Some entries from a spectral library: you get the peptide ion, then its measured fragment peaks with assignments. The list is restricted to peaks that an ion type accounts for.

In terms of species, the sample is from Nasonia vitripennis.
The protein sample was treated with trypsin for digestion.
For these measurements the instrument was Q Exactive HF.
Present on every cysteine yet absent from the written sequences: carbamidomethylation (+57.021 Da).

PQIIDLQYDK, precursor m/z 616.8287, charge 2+
86.097 100 L/I immonium
88.039 9 D immonium
129.102 21 y1-H2O
130.086 10 y1-NH3
136.075 12 Y immonium
147.112 23 y1
198.123 10 a2
226.118 52 b2
262.140 3 y2
339.200 12 b3
342.202 4 IID internal
425.201 9 y3
559.290 3 y9-H2O 2+
666.340 10 y5
781.367 11 y6
894.448 17 y7
1007.538 21 y8
Probability correct: 99%

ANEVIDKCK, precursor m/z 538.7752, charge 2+
84.081 33 K-NH3 immonium
86.097 24 L/I immonium
129.102 100 y1-H2O
130.086 17 y1-NH3
147.113 36 y1
158.092 9 a2
169.062 18 b2-NH3
186.087 64 b2
226.082 4 NE-H2O internal
244.092 14 NE internal
244.129 6 DK internal
298.104 15 b3-NH3
307.143 22 y2
315.130 52 b3
343.161 7 NEV internal
386.202 6 a4
397.170 10 b4-NH3
414.201 15 b4
435.240 22 y3
437.227 11 y7-H2O 2+
446.232 10 y7 2+
494.741 7 y8-NH3 2+
503.252 16 y8 2+
517.240 8 IDKC internal
529.768 10 parent-H2O 2+
530.254 20 parent-NH3 2+
550.264 25 y4
663.349 59 y5
762.417 38 y6
873.455 5 y7-H2O
891.462 20 y7
Probability correct: 99%

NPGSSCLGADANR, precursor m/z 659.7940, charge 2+
175.119 35 y1
184.108 12 a2
212.102 12 b2
356.154 8 b4
360.197 26 y3
602.770 65 y12 2+
603.279 100 y6
716.367 35 y7
963.434 35 y9
1050.468 15 y10
1107.479 37 y11
Probability correct: 99%

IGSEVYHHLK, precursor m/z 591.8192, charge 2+
84.081 31 K-NH3 immonium
86.097 100 L/I immonium
110.071 16 H immonium
129.102 70 y1-H2O
130.086 20 y1-NH3
136.076 13 Y immonium
143.118 7 a2
147.112 50 y1
171.112 33 b2
199.071 6 SE-H2O internal
217.082 16 SE internal
240.135 8 b3-H2O
251.150 9 HL internal
258.144 24 b3
260.196 17 y2
274.103 9 GSE internal
275.124 7 HH internal
369.175 6 b4-H2O
373.170 6 GSEV internal
387.185 8 b4
397.255 45 y3
398.725 5 y6 2+
506.762 29 y8 2+
526.269 6 y9-H2O 2+
534.311 24 y4
535.268 43 y9 2+
582.811 9 parent-H2O 2+
697.378 43 y5
796.449 29 y6
923.427 20 b8
925.481 8 y7
1012.513 9 y8
1069.540 38 y9
Probability correct: 99%